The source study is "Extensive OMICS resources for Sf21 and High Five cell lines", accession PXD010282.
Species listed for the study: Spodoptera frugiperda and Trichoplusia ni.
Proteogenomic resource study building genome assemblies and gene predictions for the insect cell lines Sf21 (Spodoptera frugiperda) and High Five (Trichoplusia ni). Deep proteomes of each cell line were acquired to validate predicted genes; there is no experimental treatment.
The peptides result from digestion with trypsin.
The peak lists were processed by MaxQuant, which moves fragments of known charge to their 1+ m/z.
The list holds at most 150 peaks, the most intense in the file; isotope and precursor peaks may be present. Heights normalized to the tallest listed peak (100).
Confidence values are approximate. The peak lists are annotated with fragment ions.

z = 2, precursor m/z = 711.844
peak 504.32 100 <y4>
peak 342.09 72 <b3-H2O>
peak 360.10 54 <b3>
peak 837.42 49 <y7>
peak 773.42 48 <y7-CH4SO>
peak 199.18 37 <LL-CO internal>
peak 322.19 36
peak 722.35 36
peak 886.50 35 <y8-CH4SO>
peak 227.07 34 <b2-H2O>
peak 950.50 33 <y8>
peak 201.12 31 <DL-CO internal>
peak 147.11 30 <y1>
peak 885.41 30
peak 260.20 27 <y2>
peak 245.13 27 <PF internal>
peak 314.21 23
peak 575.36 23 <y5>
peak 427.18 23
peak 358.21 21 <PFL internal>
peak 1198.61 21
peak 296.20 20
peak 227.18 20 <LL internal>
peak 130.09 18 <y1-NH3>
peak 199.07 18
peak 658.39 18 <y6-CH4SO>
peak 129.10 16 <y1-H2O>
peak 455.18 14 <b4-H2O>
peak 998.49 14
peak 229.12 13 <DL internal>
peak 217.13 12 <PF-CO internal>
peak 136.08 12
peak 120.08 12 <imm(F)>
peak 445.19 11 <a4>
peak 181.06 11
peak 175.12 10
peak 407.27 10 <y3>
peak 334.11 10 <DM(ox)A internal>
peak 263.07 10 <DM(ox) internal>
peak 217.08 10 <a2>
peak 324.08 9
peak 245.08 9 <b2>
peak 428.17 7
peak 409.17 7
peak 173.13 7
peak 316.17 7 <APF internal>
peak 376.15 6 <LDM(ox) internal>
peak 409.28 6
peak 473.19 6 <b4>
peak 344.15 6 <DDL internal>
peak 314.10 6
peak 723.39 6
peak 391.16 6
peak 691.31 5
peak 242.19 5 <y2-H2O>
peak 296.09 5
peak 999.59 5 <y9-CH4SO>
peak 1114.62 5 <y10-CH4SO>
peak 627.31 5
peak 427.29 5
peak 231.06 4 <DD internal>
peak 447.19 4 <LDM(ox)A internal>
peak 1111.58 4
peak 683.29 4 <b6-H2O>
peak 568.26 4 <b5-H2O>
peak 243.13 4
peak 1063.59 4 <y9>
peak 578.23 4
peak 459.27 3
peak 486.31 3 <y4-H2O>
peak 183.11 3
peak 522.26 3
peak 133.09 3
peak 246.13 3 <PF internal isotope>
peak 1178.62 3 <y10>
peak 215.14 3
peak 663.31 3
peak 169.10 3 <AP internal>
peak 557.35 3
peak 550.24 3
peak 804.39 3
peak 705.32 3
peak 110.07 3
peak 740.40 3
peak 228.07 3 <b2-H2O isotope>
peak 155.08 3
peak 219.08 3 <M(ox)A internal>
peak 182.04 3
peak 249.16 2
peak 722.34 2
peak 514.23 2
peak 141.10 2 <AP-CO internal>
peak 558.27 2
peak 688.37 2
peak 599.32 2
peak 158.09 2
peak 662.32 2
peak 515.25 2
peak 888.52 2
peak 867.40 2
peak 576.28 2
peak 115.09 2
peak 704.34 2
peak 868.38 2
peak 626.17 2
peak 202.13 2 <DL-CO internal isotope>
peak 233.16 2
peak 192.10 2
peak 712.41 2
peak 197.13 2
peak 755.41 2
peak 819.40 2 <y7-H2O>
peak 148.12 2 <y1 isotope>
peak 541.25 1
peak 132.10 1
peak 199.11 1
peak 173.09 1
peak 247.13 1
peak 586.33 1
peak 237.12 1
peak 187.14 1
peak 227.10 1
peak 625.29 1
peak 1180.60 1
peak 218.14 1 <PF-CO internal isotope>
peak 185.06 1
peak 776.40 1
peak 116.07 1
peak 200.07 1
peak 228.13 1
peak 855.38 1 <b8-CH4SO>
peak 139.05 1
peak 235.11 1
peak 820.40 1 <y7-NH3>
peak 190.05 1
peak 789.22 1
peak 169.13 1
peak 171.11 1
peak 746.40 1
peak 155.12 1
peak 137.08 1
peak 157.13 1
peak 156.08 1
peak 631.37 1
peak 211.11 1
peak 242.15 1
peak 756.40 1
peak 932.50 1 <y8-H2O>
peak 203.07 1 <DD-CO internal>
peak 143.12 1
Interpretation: EDDLLDM(ox)APFLK
Estimated confidence: 99%
Modifications: oxidation on M7 | Molecular formula: C63H99N13O22S | Monoisotopic mass: 1421.6748 Da | Intensity explained: 66% | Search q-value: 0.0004 | Measured neutral mass: 1421.673 Da | Stretches of unproven order: E1-D2, D6-M7